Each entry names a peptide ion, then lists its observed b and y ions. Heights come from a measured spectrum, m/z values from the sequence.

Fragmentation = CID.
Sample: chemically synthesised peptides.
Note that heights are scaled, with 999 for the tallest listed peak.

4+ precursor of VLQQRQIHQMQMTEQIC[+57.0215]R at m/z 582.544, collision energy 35
1521.778 <5> = b12, 1114.546 <1> = y17²⁺, 1065.482 <3> = y8, 1003.580 <14> = b8, 997.009 <27> = b16²⁺, 940.467 <374> = b15²⁺,
937.423 <28> = y7, 876.438 <299> = b14²⁺, 866.521 <32> = b7, 811.916 <379> = b13²⁺, 806.383 <122> = y6, 761.393 <916> = b12²⁺,
753.437 <90> = b6, 743.366 <71> = y17³⁺, 731.323 <30> = y11²⁺, 705.335 <379> = y5, 695.872 <490> = b11²⁺, 665.008 <599> = b16³⁺,
631.843 <96> = b10²⁺, 627.314 <566> = b15³⁺, 620.299 <50> = y14³⁺, 576.292 <999> = y4, 568.266 <30> = y13³⁺, 566.323 <138> = b9²⁺,
541.613 <741> = b13³⁺, 533.244 <102> = y8²⁺, 525.579 <43> = y12³⁺, 507.931 <121> = b12³⁺, 502.293 <122> = b8²⁺, 469.277 <89> = b4,
469.215 <89> = y7²⁺, 464.251 <227> = b11³⁺, 448.234 <596> = y3, 421.564 <53> = b10³⁺, 403.695 <154> = y6²⁺, 377.884 <39> = b9³⁺,
377.222 <35> = b6²⁺, 353.171 <90> = y5²⁺, 341.218 <30> = b3, 335.198 <426> = b8³⁺, 335.150 <426> = y2, 313.193 <17> = b5²⁺,
288.650 <91> = y4²⁺, 224.620 <40> = y3²⁺, 213.160 <44> = b2, 175.119 <60> = y1, 168.078 <2> = y2²⁺

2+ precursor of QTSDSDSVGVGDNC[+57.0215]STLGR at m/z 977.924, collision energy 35
1780.729 <23> = b18, 1725.734 <34> = y17, 1723.708 <25> = b17, 1638.702 <5> = y16, 1610.624 <23> = b16, 1523.675 <58> = y15,
1509.576 <15> = b15, 1436.643 <59> = y14, 1321.616 <222> = y13, 1262.513 <25> = b13, 1234.584 <74> = y12, 1148.470 <42> = b12,
1135.516 <999> = y11, 1078.495 <129> = y10, 1033.443 <13> = b11, 922.405 <129> = y8, 913.895 <205> = y18²⁺, 877.353 <127> = b9,
863.371 <157> = y17²⁺, 820.332 <93> = b8, 807.378 <343> = y7, 762.341 <33> = y15²⁺, 721.263 <36> = b7, 693.335 <56> = y6,
661.312 <66> = y13²⁺, 634.231 <79> = b6, 568.262 <22> = y11²⁺, 533.304 <70> = y5, 519.205 <13> = b5, 490.217 <21> = y9²⁺,
446.272 <69> = y4, 432.173 <9> = b4, 345.224 <26> = y3

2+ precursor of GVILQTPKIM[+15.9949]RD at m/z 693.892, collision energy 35
1253.740 <1> = b11, 1230.688 <11> = y10, 1117.603 <130> = y9, 1097.639 <84> = b10, 1004.519 <334> = y8, 950.603 <110> = b9,
876.461 <480> = y7, 837.519 <12> = b8, 775.413 <712> = y6, 709.424 <16> = b7, 678.360 <34> = y5, 665.382 <132> = y11²⁺,
627.374 <999> = b11²⁺, 615.847 <622> = y10²⁺, 612.372 <147> = b6, 559.305 <231> = y9²⁺, 550.265 <180> = y4, 549.323 <32> = b10²⁺,
511.324 <47> = b5, 502.763 <32> = y8²⁺, 437.181 <72> = y3, 419.263 <31> = b8²⁺, 388.210 <22> = y6²⁺, 383.265 <113> = b4,
290.146 <157> = y2, 270.181 <231> = b3

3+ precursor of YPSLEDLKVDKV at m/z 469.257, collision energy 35
1160.583 <2> = b10, 1145.641 <1> = y10, 1058.609 <3> = y9, 1045.556 <1> = b9, 946.488 <6> = b8, 945.525 <11> = y8,
818.393 <9> = b7, 816.483 <9> = y7, 705.309 <412> = b6, 701.456 <19> = y6, 644.843 <120> = b11²⁺, 621.851 <588> = y11²⁺,
590.282 <14> = b5, 588.372 <25> = y5, 580.795 <28> = b10²⁺, 573.324 <555> = y10²⁺, 529.808 <61> = y9²⁺, 523.282 <2> = b9²⁺,
473.266 <15> = y8²⁺, 461.239 <52> = b4, 460.277 <171> = y4, 408.745 <94> = y7²⁺, 361.208 <28> = y3, 351.231 <999> = y6²⁺,
348.155 <11> = b3, 294.689 <28> = y5²⁺, 261.123 <144> = b2, 246.181 <32> = y2, 230.642 <2> = y4²⁺, 181.108 <1> = y3²⁺

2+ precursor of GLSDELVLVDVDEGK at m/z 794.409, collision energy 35
1441.706 <10> = b14, 1417.706 <25> = y13, 1384.684 <51> = b13, 1330.674 <21> = y12, 1255.642 <48> = b12, 1215.647 <33> = y11,
1140.615 <121> = b11, 1086.604 <150> = y10, 1041.546 <75> = b10, 973.520 <450> = y9, 926.519 <553> = b9, 874.452 <999> = y8,
827.451 <376> = b8, 765.898 <5> = y14²⁺, 761.368 <679> = y7, 714.367 <462> = b7, 709.357 <17> = y13²⁺, 665.840 <3> = y12²⁺,
662.299 <931> = y6, 615.298 <135> = b6, 608.327 <3> = y11²⁺, 547.272 <102> = y5, 543.806 <1> = y10²⁺, 502.214 <36> = b5,
487.264 <1> = y9²⁺, 448.204 <128> = y4, 437.729 <4> = y8²⁺, 381.187 <9> = y7²⁺, 373.172 <16> = b4, 333.177 <39> = y3,
258.145 <4> = b3

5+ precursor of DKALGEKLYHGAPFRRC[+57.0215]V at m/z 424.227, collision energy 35
1000.518 <1> = b17²⁺, 937.496 <1> = y16²⁺, 905.477 <2> = y7, 855.493 <1> = b8, 842.452 <1> = b15²⁺, 834.440 <1> = y6,
752.404 <6> = y12²⁺, 742.409 <2> = b7, 737.388 <1> = y5, 690.867 <1> = b13²⁺, 688.356 <31> = y11²⁺, 668.032 <1> = y17³⁺,
667.348 <1> = b17³⁺, 642.341 <4> = b12²⁺, 631.814 <38> = y10²⁺, 625.333 <7> = y16³⁺, 614.314 <11> = b6, 614.004 <11> = b16³⁺,
606.822 <5> = b11²⁺, 601.654 <37> = y15³⁺, 590.319 <1> = y4, 578.311 <9> = b10²⁺, 550.283 <59> = y9²⁺, 544.952 <10> = y13³⁺,
509.937 <45> = b14³⁺, 509.782 <45> = b9²⁺, 501.938 <152> = y12³⁺, 485.272 <13> = b5, 481.753 <268> = y8²⁺, 460.914 <11> = b13³⁺,
459.240 <71> = y11³⁺, 453.242 <43> = y7²⁺, 434.218 <3> = y3, 428.563 <17> = b12³⁺, 428.250 <17> = b4, 417.724 <293> = y6²⁺,
404.884 <999> = b11³⁺, 385.877 <146> = b10³⁺, 371.708 <25> = b7²⁺, 369.197 <16> = y5²⁺, 367.191 <70> = y9³⁺, 340.190 <1> = b9³⁺,
315.166 <14> = b3, 307.661 <3> = b6²⁺, 302.497 <2> = y7³⁺, 278.818 <15> = y6³⁺, 278.117 <2> = y2, 248.141 <1> = b7³⁺,
246.467 <1> = y5³⁺, 244.129 <10> = b2, 243.140 <1> = b5²⁺, 197.445 <1> = y4³⁺, 158.087 <3> = b3²⁺

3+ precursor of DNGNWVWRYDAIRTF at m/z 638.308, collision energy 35
1377.597 <1> = b11, 1326.695 <3> = y10, 1306.560 <1> = b10, 1227.627 <2> = y9, 1191.533 <3> = b9, 1041.548 <3> = y8,
1028.470 <22> = b8, 899.445 <14> = y14²⁺, 885.446 <157> = y7, 874.419 <235> = b14²⁺, 872.369 <44> = b7, 842.423 <844> = y13²⁺,
823.895 <145> = b13²⁺, 813.912 <154> = y12²⁺, 756.891 <306> = y11²⁺, 745.844 <64> = b12²⁺, 722.383 <201> = y6, 689.302 <129> = b11²⁺,
686.289 <72> = b6, 663.851 <808> = y10²⁺, 614.317 <999> = y9²⁺, 607.356 <445> = y5, 596.270 <135> = b9²⁺, 587.221 <457> = b5,
536.319 <244> = y4, 521.277 <372> = y8²⁺, 514.738 <99> = b8²⁺, 443.227 <25> = y7²⁺, 423.235 <149> = y3, 401.142 <53> = b4,
361.695 <16> = y6²⁺, 304.182 <8> = y5²⁺, 287.099 <21> = b3, 267.134 <41> = y2, 230.077 <43> = b2, 212.121 <36> = y3²⁺

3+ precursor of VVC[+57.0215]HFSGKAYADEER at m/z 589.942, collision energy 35
1272.585 <11> = y11, 1220.588 <3> = b11, 1149.551 <2> = b10, 1125.517 <16> = y10, 1038.485 <7> = y9, 986.488 <11> = b9,
981.464 <4> = y8, 915.451 <51> = b8, 853.369 <172> = y7, 834.875 <120> = y14²⁺, 797.354 <35> = b14²⁺, 787.356 <65> = b7,
785.341 <999> = y13²⁺, 782.332 <220> = y6, 732.832 <120> = b13²⁺, 730.334 <44> = b6, 705.326 <334> = y12²⁺, 668.311 <79> = b12²⁺,
643.302 <43> = b5, 636.796 <210> = y11²⁺, 619.268 <219> = y5, 610.798 <26> = b11²⁺, 575.279 <109> = b10²⁺, 563.262 <120> = y10²⁺,
548.231 <123> = y4, 519.746 <47> = y9²⁺, 496.234 <35> = b4, 493.747 <146> = b9²⁺, 491.235 <38> = y8²⁺, 458.229 <71> = b8²⁺,
433.204 <107> = y3, 427.188 <18> = y7²⁺, 359.175 <44> = b3, 322.155 <2> = b5²⁺, 310.138 <2> = y5²⁺, 304.162 <116> = y2,
217.106 <3> = y3²⁺, 199.144 <35> = b2, 175.119 <16> = y1

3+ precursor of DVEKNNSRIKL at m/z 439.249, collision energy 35
1056.543 <3> = b9, 972.595 <1> = y8, 943.459 <2> = b8, 844.500 <26> = y7, 787.358 <1> = b7, 730.457 <11> = y6,
700.326 <2> = b6, 616.414 <16> = y5, 600.857 <22> = y10²⁺, 592.823 <246> = b10²⁺, 586.283 <12> = b5, 551.322 <999> = y9²⁺,
529.382 <28> = y4, 528.775 <30> = b9²⁺, 486.801 <301> = y8²⁺, 472.240 <31> = b4, 472.233 <31> = b8²⁺, 422.754 <65> = y7²⁺,
394.183 <3> = b7²⁺, 373.281 <14> = y3, 365.732 <17> = y6²⁺, 350.667 <3> = b6²⁺, 344.145 <12> = b3, 308.711 <14> = y5²⁺,
293.645 <1> = b5²⁺, 265.195 <1> = y4²⁺, 260.197 <17> = y2, 236.624 <1> = b4²⁺, 215.103 <82> = b2, 187.144 <313> = y3²⁺,
132.102 <17> = y1, 130.602 <2> = y2²⁺